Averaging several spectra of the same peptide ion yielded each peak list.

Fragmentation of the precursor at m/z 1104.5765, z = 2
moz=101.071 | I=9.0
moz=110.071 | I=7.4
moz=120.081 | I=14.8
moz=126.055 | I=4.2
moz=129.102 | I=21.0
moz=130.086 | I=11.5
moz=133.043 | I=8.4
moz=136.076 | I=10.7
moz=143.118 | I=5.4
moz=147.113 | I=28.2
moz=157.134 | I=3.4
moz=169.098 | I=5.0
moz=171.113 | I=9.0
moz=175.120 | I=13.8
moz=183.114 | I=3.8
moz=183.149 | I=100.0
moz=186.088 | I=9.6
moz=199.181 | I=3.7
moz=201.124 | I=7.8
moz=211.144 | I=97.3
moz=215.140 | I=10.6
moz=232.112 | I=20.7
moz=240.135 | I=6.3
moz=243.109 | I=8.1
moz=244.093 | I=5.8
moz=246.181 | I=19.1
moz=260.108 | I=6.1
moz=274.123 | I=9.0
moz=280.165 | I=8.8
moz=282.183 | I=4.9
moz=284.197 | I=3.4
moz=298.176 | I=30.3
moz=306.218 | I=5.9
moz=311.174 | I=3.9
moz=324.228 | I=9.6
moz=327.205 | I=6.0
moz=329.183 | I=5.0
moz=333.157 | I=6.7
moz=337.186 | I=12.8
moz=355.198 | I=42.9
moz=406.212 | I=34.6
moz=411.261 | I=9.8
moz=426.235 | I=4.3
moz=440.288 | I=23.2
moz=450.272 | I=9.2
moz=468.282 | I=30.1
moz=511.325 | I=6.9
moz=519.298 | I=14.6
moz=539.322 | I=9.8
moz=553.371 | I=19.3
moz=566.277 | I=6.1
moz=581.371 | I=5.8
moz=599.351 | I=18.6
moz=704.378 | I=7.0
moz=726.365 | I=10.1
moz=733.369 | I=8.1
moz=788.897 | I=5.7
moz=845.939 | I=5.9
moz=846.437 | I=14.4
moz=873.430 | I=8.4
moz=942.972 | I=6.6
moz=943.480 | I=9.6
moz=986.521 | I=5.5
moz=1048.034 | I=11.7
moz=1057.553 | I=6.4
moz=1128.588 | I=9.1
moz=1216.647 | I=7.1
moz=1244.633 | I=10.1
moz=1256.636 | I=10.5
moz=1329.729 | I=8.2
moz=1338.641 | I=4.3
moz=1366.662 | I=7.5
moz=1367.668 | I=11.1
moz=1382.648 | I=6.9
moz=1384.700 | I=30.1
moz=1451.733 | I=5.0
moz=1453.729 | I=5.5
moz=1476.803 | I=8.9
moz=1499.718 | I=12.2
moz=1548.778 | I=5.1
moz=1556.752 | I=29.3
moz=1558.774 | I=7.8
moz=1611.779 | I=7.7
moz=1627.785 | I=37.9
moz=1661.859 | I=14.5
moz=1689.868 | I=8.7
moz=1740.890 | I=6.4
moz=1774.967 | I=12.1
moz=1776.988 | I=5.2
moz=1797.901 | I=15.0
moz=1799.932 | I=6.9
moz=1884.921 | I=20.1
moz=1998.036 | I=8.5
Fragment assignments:
- y1, 147.113
- y2, 246.181
- y3, 406.212
- y4, 519.298
- y6, 704.378
- y13, 1499.718
- y14, 1556.752
- y15, 1627.785
- y16, 1740.890
- y17, 1797.901
- y18, 1884.921
- y18(2+), 942.972
- y19, 1998.036
- y20(2+), 1048.034
- b2, 211.144
- b3, 324.228
- b4, 411.261
- b5, 468.282
- b6, 581.371
- b9, 846.437
- b13, 1244.633
- b17, 1689.868
- y1-18, 129.102
- y1-17, 130.086
- b3-18, 306.218
- b5-18, 450.272
- a2, 183.149
- a5, 440.288
- a6, 553.371
- a13, 1216.647
- a17, 1661.859
- GI-28 internal, 143.118
- GI internal, 171.113
- IS-18 internal, 183.114
- GQ internal, 186.088
- IS internal, 201.124
- C(cam)V-28 internal, 232.112
- C(cam)V internal, 260.108
- LC(cam) internal, 274.123
- PIS-18 internal, 280.165
- PIS internal, 298.176
- SGIA internal, 329.183
- FGQ internal, 333.157
- PISG internal, 355.198
- PISGIA internal, 539.322
- immonium Q, 101.071
- immonium F, 120.081
- immonium C(cam), 133.043
- y18(2+)+i, 943.480
Match: IPISGIAGDQQAALFGQLC(cam)VK with a sodium ion in place of a proton (+21.982 Da) (unlocalised)
Probability correct: 0.99
Source protein: Glycerol kinase (glpK, P0A6F3)
Location: 238-258
Taxon: Escherichia coli

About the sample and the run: The material is from Escherichia coli. Precursor fragmentation: HCD.